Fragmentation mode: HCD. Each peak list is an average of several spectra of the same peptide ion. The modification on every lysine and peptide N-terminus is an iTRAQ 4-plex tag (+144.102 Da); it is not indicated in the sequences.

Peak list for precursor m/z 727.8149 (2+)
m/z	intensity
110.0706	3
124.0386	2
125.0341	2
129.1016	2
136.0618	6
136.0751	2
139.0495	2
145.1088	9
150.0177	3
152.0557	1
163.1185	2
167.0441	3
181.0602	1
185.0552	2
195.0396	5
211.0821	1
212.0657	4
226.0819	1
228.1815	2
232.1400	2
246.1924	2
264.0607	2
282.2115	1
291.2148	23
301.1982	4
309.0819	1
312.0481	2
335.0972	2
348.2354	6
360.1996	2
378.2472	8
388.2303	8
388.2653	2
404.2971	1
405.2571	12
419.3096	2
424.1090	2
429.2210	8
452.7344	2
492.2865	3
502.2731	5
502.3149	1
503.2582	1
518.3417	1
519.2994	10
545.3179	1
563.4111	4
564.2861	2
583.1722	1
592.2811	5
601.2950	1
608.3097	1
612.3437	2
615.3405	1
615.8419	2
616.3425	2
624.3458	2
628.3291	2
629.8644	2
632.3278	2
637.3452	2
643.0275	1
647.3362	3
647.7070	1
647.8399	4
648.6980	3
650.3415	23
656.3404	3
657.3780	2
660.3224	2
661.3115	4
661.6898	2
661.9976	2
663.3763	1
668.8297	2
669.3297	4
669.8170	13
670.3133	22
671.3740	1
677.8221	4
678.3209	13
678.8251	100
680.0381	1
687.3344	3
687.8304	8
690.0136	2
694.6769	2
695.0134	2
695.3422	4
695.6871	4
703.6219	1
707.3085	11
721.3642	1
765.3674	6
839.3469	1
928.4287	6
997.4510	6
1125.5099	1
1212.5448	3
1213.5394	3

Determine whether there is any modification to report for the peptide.
Reportable modification: yes; phosphorylation on S3.

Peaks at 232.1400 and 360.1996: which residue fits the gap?
The spacing of 128.0596 matches glutamine (Q), whose residue mass is 128.0586.

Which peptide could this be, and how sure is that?
SQS[Phospho]YDMNNK 99%

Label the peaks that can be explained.
136.0751 -> immonium Y | 145.1088 -> cleaved tag | 232.1400 -> b1+ | 291.2148 -> y1+ | 360.1996 -> b2+ | 388.2303 -> y2-NH3+ | 405.2571 -> y2+ | 429.2210 -> b3-H3PO4+ | 502.2731 -> y3-NH3+ | 519.2994 -> y3+ | 592.2811 -> b4-H3PO4+ | 632.3278 -> y4-H2O+ | 650.3415 -> y4+ | 678.8251 -> p-H3PO4++ | 707.3085 -> b5-H3PO4+ | 765.3674 -> y5+ | 928.4287 -> y6+ | 997.4510 -> y7-H3PO4+ | 1125.5099 -> y8-H3PO4+

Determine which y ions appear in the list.
y1, y2, y3, y4, y5 and y6.

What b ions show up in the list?
b1 and b2.

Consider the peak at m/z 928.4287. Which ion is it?
The m/z 928.4287 peak is y6+, meaning the last 6 residues (YDMNNK), charge 1+.